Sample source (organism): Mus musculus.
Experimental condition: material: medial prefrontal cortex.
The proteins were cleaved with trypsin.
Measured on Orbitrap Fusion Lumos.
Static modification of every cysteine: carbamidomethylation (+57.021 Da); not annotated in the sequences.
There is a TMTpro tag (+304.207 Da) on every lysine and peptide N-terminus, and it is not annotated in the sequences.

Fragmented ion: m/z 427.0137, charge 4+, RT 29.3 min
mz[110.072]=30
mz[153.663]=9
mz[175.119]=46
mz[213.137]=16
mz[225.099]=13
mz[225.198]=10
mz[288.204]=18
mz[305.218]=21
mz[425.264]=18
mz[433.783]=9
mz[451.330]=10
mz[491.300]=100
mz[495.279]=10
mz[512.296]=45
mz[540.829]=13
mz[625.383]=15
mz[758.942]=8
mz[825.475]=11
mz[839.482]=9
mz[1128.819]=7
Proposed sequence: EKDVLSHLR
Confidence: 0.99
Molecular formula: C63[13C]14H131N17[15N]4O21; Calculated monoisotopic mass: 1704.0179 Da; Error: +4.5 ppm; Backbone bonds with an ion: 7 of 8; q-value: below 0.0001; Protein match: RUN and FYVE domain-containing protein 2 (Rufy2, Q8R4C2); Taxon: Mus musculus; Neutral mass: 1704.026 Da
Peaks accounted for:
mz[110.072]=30 = H immonium
mz[153.663]=9 = ?
mz[175.119]=46 = y1+
mz[213.137]=16 = y3++
mz[225.099]=13 = internal-SH
mz[225.198]=10 = ?
mz[288.204]=18 = y2+
mz[305.218]=21 = cleaved tag
mz[425.264]=18 = y3+
mz[433.783]=9 = b2++
mz[451.330]=10 = ?
mz[491.300]=100 = b3++
mz[495.279]=10 = ?
mz[512.296]=45 = y4+
mz[540.829]=13 = b4++
mz[625.383]=15 = y5+
mz[758.942]=8 = ?
mz[825.475]=11 = ?
mz[839.482]=9 = y7+
mz[1128.819]=7 = ?